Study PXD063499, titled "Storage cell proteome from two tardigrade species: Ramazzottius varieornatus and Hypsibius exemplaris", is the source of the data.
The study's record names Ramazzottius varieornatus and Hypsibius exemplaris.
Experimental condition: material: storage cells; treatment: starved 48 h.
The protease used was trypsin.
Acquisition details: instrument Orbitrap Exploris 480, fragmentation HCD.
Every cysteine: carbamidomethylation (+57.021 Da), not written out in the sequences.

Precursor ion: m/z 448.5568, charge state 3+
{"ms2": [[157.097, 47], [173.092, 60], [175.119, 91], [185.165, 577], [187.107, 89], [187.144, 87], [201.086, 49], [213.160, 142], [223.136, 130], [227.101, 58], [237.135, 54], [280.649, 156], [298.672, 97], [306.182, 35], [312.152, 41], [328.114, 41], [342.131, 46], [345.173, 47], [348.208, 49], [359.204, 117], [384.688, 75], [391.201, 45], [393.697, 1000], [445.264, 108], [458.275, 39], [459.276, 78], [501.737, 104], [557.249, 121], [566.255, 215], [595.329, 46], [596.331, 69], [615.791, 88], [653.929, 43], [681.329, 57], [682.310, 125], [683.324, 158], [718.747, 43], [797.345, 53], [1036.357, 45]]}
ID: LVETDPEN[Deamidated]GGRR
Posterior probability: 0.99
Calculated mass: 1342.6477 Da | Error: +0.6 ppm | Bond coverage: 8 of 11 | Protein match: 40S ribosomal protein S19 (RvY_10069-1, A0A1D1VGW5) | Species: Ramazzottius varieornatus | Measured neutral mass: 1342.649 Da | Residues the ladder does not order: T4-D5, G9-R11
Ions assigned: 175.119 = y1 | 185.165 = a2 | 213.160 = b2 | 223.136 = y4^2 | 227.101 = PE internal | 280.649 = y5^2 | 342.131 = DPE internal | 345.173 = y6^2 | 384.688 = y7-H2O^2 | 393.697 = y7^2 | 445.264 = y4 | 501.737 = y9^2 | 557.249 = y10-H2O^2 | 566.255 = y10^2 | 615.791 = y11^2